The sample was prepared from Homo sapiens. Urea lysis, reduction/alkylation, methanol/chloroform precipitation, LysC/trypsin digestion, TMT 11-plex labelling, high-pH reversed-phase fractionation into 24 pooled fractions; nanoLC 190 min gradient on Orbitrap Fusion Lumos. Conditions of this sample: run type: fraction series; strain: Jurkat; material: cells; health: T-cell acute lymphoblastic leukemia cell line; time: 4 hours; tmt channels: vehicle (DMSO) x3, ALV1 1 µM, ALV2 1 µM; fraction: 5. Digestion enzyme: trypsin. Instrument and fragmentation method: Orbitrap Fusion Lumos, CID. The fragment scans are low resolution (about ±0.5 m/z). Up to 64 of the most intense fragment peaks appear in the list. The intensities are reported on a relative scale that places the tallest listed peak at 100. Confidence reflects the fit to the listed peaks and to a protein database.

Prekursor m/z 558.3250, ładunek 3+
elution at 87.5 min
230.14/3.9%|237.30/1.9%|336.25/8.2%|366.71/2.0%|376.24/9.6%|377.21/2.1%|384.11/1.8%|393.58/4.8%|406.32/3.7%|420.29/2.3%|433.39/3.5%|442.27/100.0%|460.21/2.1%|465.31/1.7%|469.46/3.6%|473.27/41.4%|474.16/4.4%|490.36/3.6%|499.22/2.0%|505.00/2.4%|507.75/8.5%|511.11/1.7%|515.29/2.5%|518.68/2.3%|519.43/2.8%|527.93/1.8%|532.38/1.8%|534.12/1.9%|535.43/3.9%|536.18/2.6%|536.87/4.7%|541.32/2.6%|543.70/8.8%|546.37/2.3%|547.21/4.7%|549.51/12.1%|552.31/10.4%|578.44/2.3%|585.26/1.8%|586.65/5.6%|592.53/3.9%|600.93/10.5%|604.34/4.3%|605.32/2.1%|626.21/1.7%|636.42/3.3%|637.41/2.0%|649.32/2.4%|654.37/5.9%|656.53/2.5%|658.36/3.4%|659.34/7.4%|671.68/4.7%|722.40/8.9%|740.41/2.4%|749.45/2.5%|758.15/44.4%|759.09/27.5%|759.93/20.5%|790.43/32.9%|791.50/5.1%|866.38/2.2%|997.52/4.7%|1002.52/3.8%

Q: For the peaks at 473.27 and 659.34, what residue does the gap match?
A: Peak-to-peak difference 186.07; matches tryptophan (W), residue mass 186.08.

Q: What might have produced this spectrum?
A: {"(+229.16)-TALRPDMWPK(+229.16)": 0.99}

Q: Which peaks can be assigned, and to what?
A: 376.24 (y1) | 473.27 (y2) | 659.34 (y3) | 790.43 (y4) | 1002.52 (y6) | 636.42 (y8++) | 515.29 (b3) | 336.25 (b4++) | 442.27 (b6++) | 507.75 (b7++) | 600.93 (b8++) | 649.32 (b9++) | 654.37 (b4-NH3) | 997.52 (b7-NH3) | 552.31 (p-H2O+++) | 377.21 (y1 isotope) | 474.16 (y2 isotope) | 791.50 (y4 isotope)

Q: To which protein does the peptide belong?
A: Transformation/transcription domain-associated protein (TRRAP, Q9Y4A5), residues 2132 to 2141.